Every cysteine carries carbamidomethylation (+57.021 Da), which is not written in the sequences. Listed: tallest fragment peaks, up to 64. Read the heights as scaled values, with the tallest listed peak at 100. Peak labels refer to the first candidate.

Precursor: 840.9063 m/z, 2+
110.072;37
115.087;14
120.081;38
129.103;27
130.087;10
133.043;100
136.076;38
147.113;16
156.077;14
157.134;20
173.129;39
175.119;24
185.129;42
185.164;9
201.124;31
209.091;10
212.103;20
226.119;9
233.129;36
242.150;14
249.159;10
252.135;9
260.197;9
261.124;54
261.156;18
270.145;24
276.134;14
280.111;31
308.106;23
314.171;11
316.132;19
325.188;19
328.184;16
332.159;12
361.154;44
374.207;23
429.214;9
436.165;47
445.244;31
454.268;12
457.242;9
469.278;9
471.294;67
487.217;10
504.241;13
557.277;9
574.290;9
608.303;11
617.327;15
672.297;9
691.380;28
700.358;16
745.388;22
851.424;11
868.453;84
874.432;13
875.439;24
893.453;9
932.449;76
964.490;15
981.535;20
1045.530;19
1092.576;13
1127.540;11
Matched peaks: [(120.081, "immonium F"), (129.103, "y1-H2O+"), (130.087, "y1-NH3+"), (133.043, "immonium C(cam)"), (147.113, "y1+"), (173.129, "a2+"), (201.124, "b2+"), (261.156, "y2+"), (316.132, "int(PAM[+15.9949])"), (361.154, "b3+"), (429.214, "int(LPAM[+15.9949])"), (436.165, "int(CFQ)"), (487.217, "y4-NH3+"), (504.241, "y4+"), (557.277, "int(PAM[+15.9949]LQ)"), (617.327, "y5+"), (700.358, "y6-CH4SO+"), (868.453, "y8-CH4SO+"), (932.449, "y8+"), (981.535, "y9-CH4SO+"), (1045.530, "y9+")]
Likeliest peptide: SLCFQLPAM[+15.9949]LQDNK, 99%
Mods: oxidation on M9 | Monoisotopic mass: 1679.8011 Da | Precursor error: -1.8 ppm | Share of listed intensity explained: 44% | Cleavages seen: 8 of 13 | Measured neutral mass: 1679.798 Da | Order not shown by the fragments: S1-L2, F4-Q5, P7-M9, Q11-D12

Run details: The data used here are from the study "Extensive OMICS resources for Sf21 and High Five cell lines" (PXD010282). Species listed for the study: Spodoptera frugiperda and Trichoplusia ni. Enzyme used for proteolysis: trypsin. The software merged each recognised isotope cluster into one peak at charge 1.